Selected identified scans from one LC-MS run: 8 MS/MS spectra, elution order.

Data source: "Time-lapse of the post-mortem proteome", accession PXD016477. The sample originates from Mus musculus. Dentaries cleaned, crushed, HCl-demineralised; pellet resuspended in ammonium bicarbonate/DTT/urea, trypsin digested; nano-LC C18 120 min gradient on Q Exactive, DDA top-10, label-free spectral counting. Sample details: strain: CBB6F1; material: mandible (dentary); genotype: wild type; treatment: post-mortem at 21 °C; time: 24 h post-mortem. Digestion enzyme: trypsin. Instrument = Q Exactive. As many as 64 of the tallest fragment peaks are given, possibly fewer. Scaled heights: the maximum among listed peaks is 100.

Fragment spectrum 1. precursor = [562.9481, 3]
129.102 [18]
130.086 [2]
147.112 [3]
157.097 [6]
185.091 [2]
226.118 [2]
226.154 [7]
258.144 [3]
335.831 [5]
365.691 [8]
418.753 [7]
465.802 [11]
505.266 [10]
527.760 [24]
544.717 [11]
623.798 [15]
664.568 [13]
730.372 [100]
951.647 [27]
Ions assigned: {"147.11": "y1 +K", "505.27": "y5", "730.37": "y7 +PQ", "365.69": "y7^2", "623.80": "y12^2", "185.09": "b2 +SP", "157.10": "b3^2 +K", "527.76": "b10^2", "129.10": "y1-H2O", "130.09": "y1-NH3", "258.14": "y2-H2O", "226.12": "int(PQ)", "226.15": "int(PK)"}
Candidate: SPKQGESDKPQGTAEK
How sure: 0.90

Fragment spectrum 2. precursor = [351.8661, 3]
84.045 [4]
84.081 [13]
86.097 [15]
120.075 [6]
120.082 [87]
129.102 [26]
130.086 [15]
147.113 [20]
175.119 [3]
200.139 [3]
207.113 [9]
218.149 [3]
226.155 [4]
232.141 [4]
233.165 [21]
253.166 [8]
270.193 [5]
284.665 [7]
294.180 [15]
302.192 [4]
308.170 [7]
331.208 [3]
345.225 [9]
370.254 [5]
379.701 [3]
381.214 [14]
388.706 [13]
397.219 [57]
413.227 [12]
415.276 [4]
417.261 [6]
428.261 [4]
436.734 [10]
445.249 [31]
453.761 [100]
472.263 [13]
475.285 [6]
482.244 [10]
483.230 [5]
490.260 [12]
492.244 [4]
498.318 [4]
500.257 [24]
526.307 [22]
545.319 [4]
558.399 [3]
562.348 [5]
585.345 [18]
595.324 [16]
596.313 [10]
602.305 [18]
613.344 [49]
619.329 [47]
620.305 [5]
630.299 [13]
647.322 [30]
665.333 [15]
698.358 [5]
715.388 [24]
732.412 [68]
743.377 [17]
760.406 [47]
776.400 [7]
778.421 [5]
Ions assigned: {"147.11": "y1 +K", "294.18": "y2 +F", "381.21": "y3 +S", "397.22": "y6^2 +RQQ", "453.76": "y7^2 +I", "417.26": "b3 +FIR", "545.32": "b4 +Q", "760.41": "b6 +QS", "129.10": "y1-H2O", "130.09": "y1-NH3", "492.24": "y4-NH3", "620.31": "y5-NH3", "776.40": "y6-NH3", "388.71": "y6-NH3^2", "445.25": "y7-NH3^2", "743.38": "b6-NH3", "233.17": "a2", "732.41": "a6", "270.19": "int(IR)", "413.23": "int(RQQ)", "500.26": "int(RQQS)", "526.31": "int(IRQQ)", "84.05": "imm. Q-NH3", "84.08": "imm. K-NH3", "86.10": "imm. L/I", "120.08": "imm. F"}
Candidate: FIRQQSFK
How sure: 0.99

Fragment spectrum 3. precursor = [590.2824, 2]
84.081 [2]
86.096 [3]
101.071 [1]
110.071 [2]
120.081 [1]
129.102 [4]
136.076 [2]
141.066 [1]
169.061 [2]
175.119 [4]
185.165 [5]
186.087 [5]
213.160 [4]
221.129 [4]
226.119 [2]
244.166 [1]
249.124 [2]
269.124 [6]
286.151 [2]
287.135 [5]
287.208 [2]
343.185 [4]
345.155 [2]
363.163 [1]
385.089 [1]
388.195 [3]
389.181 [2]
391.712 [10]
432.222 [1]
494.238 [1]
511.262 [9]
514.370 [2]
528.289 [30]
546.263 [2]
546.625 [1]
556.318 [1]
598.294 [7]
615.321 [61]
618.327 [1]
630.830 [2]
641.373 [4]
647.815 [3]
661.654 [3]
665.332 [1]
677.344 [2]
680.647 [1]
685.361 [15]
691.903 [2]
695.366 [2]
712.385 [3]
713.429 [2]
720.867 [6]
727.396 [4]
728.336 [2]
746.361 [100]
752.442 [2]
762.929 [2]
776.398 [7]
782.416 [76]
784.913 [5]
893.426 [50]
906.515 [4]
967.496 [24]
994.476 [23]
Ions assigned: {"175.12": "y1 +R", "528.29": "y4 +PQQ", "615.32": "y5 +S", "746.36": "y6 +M", "893.43": "y7 +F", "994.48": "y8 +T", "186.09": "b2 +AN", "287.14": "b3 +T", "286.15": "y2-NH3", "511.26": "y4-NH3", "598.29": "y5-NH3", "169.06": "b2-NH3", "269.12": "b3-H2O", "221.13": "int(TF-CO)", "226.12": "int(PQ)", "249.12": "int(TF)", "345.16": "int(NTF-H2O)", "363.16": "int(NTF)", "101.07": "imm. Q", "120.08": "imm. F"}
Candidate: ANTFMSPQQR
How sure: 0.99

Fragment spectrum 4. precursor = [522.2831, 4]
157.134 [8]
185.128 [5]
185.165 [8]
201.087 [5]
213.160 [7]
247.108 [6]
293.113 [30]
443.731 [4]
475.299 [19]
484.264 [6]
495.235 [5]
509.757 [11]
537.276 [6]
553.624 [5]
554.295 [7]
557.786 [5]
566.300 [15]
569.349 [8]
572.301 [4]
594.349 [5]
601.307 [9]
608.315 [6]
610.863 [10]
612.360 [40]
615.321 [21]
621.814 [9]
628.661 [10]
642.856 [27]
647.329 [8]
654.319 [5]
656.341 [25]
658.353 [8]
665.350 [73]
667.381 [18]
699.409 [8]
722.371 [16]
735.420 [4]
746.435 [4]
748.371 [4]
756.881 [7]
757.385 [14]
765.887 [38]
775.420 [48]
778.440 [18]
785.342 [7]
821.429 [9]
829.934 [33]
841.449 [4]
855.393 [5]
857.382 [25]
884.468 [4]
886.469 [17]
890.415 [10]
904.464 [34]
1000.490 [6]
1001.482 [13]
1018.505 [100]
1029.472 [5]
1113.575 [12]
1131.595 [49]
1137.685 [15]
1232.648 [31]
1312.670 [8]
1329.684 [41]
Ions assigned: {"475.30": "y4", "612.36": "y5 +H", "775.42": "y6 +Y", "904.46": "y7 +E", "1018.51": "y8 +N", "509.76": "y8^2", "1131.60": "y9 +L", "566.30": "y9^2", "1232.65": "y10 +T", "1329.68": "y11 +P", "665.35": "y11^2", "722.37": "y12^2 +N", "765.89": "y13^2 +S", "829.93": "y14^2 +K", "553.62": "y14^3", "886.47": "y15^2 +L", "185.13": "b2 +LA", "594.35": "y5-H2O", "443.73": "y7-H2O^2", "1000.49": "y8-H2O", "1001.48": "y8-NH3", "1113.58": "y9-H2O", "557.79": "y9-NH3^2", "608.32": "y10-NH3^2", "1312.67": "y11-NH3", "656.34": "y11-H2O^2", "756.88": "y13-H2O^2", "821.43": "y14-NH3^2", "157.13": "a2", "201.09": "int(AE)", "293.11": "int(EY)", "757.39": "y13-H2O^2 M+1"}
Candidate: LAELKSNPTLNEYHTRAK at M+1
How sure: 0.99

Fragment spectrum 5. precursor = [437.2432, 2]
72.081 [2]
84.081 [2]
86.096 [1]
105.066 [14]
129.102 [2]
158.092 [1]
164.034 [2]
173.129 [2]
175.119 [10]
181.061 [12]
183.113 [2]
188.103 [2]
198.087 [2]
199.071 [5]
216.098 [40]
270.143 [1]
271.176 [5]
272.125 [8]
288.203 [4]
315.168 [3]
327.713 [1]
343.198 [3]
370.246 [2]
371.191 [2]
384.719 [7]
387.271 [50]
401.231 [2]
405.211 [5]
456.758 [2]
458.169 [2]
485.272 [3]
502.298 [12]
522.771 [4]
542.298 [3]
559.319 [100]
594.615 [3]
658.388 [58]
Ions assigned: {"175.12": "y1 +R", "288.20": "y2 +L", "387.27": "y3 +V", "502.30": "y4 +D", "559.32": "y5 +G", "658.39": "y6 +V", "216.10": "b2 +SQ", "315.17": "b3 +V", "158.09": "y1-NH3", "271.18": "y2-NH3", "370.25": "y3-NH3", "485.27": "y4-NH3", "542.30": "y5-NH3", "384.72": "y7-H2O^2", "198.09": "b2-H2O", "199.07": "b2-NH3", "188.10": "a2", "272.13": "int(VGD)", "371.19": "int(VGDV)", "72.08": "imm. V", "86.10": "imm. L/I"}
Candidate: SQVGDVLR
How sure: 0.99

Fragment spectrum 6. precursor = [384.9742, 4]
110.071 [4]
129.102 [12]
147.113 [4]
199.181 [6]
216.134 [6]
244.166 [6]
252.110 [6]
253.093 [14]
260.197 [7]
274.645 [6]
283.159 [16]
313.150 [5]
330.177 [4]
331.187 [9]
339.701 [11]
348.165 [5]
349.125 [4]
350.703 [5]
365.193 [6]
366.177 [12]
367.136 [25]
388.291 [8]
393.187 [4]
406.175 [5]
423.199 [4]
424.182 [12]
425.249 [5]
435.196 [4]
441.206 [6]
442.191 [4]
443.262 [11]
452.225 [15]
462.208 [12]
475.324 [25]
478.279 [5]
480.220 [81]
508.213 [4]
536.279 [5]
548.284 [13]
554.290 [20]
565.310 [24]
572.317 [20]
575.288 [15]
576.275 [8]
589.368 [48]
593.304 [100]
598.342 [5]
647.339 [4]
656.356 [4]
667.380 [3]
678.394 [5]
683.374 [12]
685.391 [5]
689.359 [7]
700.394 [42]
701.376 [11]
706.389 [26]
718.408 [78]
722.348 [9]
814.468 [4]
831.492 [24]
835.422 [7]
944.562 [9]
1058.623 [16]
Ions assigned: {"147.11": "y1 +K", "260.20": "y2 +I", "388.29": "y3 +K", "475.32": "y4 +S", "589.37": "y5 +N", "718.41": "y6 +E", "831.49": "y7 +L", "1058.62": "y9 +NL", "598.34": "y10^2 +H", "593.30": "b5", "706.39": "b6 +L", "129.10": "y1-H2O", "700.39": "y6-H2O", "701.38": "y6-NH3", "350.70": "y6-H2O^2", "814.47": "y7-NH3", "647.34": "y11-NH3^2", "576.28": "b5-NH3", "689.36": "b6-NH3", "199.18": "a2", "565.31": "a5", "678.39": "a6", "216.13": "int(SK)", "252.11": "int(HN)", "253.09": "int(DH)", "330.18": "int(NSK)", "365.19": "int(HNL)", "366.18": "int(LDH)", "367.14": "int(DHN)", "443.26": "int(NSKI)", "478.28": "int(HNLL)", "480.22": "int(LDHN)", "110.07": "imm. H"}
Candidate: ILDHNLLENSKIK
How sure: 0.99

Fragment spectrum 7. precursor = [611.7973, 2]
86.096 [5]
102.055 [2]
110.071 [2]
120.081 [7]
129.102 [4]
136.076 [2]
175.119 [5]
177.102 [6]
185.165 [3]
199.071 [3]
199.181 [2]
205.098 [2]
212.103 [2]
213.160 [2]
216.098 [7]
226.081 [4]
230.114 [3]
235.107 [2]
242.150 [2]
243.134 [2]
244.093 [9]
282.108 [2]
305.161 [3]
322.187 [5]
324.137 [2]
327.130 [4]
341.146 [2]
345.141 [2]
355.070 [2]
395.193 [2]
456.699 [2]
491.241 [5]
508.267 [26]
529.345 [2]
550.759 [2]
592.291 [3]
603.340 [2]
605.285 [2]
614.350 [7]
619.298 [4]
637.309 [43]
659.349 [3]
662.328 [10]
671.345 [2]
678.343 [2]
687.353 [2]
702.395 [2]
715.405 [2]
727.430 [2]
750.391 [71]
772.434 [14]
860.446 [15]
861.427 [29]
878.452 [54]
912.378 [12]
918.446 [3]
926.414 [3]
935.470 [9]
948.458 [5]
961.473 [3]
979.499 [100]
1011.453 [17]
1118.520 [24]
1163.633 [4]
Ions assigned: {"175.12": "y1 +R", "322.19": "y2 +F", "508.27": "y3 +W", "637.31": "y4 +E", "750.39": "y5 +I", "878.45": "y6 +Q", "979.50": "y7 +T", "244.09": "b2 +NE", "345.14": "b3 +T", "305.16": "y2-NH3", "491.24": "y3-NH3", "619.30": "y4-H2O", "860.45": "y6-H2O", "861.43": "y6-NH3", "226.08": "b2-H2O", "327.13": "b3-H2O", "216.10": "a2", "212.10": "int(TQ-H2O)", "230.11": "int(TQ)", "242.15": "int(QI)", "243.13": "int(IE)", "86.10": "imm. L/I", "102.06": "imm. E", "120.08": "imm. F"}
Candidate: NETQIEWFR
How sure: 0.99

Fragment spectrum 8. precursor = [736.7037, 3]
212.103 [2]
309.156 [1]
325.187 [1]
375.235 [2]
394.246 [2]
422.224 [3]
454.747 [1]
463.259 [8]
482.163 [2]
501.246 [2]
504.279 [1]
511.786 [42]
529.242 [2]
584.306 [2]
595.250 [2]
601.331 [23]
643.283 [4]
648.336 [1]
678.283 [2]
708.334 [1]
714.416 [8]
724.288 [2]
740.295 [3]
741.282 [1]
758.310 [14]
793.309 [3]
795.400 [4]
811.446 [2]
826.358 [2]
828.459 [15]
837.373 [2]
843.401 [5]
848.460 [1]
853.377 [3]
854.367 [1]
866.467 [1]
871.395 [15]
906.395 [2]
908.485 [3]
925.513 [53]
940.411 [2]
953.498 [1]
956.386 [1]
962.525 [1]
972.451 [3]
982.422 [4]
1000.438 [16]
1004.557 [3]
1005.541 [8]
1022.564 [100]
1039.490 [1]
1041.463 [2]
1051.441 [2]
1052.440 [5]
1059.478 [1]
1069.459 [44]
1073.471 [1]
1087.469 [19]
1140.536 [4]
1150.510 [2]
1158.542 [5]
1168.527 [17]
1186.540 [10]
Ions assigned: {"375.24": "y3 +SLR", "504.28": "y4 +E", "601.33": "y5 +P", "714.42": "y6 +L", "828.46": "y7 +N", "925.51": "y8 +P", "463.26": "y8^2", "1022.56": "y9 +P", "511.79": "y9^2", "529.24": "b4", "643.28": "b5 +N", "758.31": "b6 +D", "871.40": "b7 +L", "1000.44": "b8 +E", "1087.47": "b9 +S", "1186.54": "b10 +V", "584.31": "y5-NH3", "908.49": "y8-NH3", "454.75": "y8-NH3^2", "1004.56": "y9-H2O", "1005.54": "y9-NH3", "740.30": "b6-H2O", "741.28": "b6-NH3", "853.38": "b7-H2O", "854.37": "b7-NH3", "982.42": "b8-H2O", "1069.46": "b9-H2O", "1168.53": "b10-H2O", "501.25": "a4", "843.40": "a7", "1059.48": "a9", "1158.54": "a10", "212.10": "int(PN)", "309.16": "int(PPN)", "325.19": "int(PNL)", "482.16": "int(DHND)", "648.34": "int(PPNLPE)"}
Candidate: YLDHNDLESVPPNLPESLR
How sure: 0.99